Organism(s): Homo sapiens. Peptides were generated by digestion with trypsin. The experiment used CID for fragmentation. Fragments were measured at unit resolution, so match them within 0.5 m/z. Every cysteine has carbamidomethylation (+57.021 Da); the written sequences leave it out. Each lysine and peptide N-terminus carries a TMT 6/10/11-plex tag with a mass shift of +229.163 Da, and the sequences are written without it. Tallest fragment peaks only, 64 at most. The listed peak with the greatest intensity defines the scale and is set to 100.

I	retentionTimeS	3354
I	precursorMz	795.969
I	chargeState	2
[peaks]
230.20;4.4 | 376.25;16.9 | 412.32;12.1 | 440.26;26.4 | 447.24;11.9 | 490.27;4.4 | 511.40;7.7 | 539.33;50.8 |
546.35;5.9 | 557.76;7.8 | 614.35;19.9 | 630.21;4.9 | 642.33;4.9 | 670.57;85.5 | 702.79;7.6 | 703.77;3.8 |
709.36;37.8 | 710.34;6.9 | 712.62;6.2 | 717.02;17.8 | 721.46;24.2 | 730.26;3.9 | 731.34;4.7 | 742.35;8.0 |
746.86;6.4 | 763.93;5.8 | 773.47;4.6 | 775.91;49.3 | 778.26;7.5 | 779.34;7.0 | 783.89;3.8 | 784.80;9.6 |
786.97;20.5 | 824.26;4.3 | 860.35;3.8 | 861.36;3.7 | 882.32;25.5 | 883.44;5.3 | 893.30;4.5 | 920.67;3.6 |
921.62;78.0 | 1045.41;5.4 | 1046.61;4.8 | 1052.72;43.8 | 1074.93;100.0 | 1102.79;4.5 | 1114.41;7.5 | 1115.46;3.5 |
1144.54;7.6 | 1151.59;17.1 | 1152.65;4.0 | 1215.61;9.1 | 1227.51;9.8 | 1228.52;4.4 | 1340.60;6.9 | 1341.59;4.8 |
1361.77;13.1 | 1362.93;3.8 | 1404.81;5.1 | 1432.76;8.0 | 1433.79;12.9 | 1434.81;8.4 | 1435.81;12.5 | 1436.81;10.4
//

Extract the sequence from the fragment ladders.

The precursor ion (m/z 795.969, charge 2+) has a neutral mass of 1589.923 Da.

y series | from C-terminus | start H2O + H+ (19.018):
y1 376.25: +357.23 = K(+229.16)
y2 447.24: +70.99 = A
y3 546.35: +99.11 = V
y4 709.36: +163.01 = Y
y6 921.62: +212.26 = a gap (could be D + P, or L/I + V, in either order)
y7 1052.72: +131.10 = M
y8 1151.59: +98.87 = V
Last y -> MH+ (whole peptide): 439.34 = a gap (could be L/I + P, after taking off the terminal +229.16, in either order)

b series read N-terminus first; origin at a proton (1.007):
b2 440.26: +439.25 = a gap (could be L/I + P, after taking off the terminal +229.16, in either order)
b3 539.33: +99.07 = V
b4 670.57: +131.24 = M
b6 882.32: +211.75 = a gap (could be D + P, or L/I + V, in either order)
b7 1045.41: +163.09 = Y
b8 1144.54: +99.13 = V
b9 1215.61: +71.07 = A
Whole peptide (MH+, less water) minus the last b ion: 357.31 = K(+229.16)

What the steps support is [439.25]VM[211.75]YVAK; they leave the rest open.

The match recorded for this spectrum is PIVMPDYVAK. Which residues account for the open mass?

[TMT6plex]-PI weighs 439.300, for the gap of 439.25.
PD weighs 212.080, for the gap of 211.75.
Calculated mass 1589.926 Da; observed 1589.923 Da.

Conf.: 0.99
Marked peaks:
m/z 376.25: y1
m/z 447.24: y2
m/z 546.35: y3
m/z 709.36: y4
m/z 921.62: y6
m/z 1052.72: y7
m/z 1151.59: y8
m/z 440.26: b2
m/z 539.33: b3
m/z 670.57: b4
m/z 882.32: b6
m/z 1045.41: b7
m/z 1144.54: b8
m/z 1215.61: b9
m/z 412.32: a2
m/z 511.40: a3
m/z 642.33: a4
m/z 786.97: precursor-H2O++
m/z 710.34: y4 13C
m/z 883.44: b6 13C
m/z 1152.65: y8 13C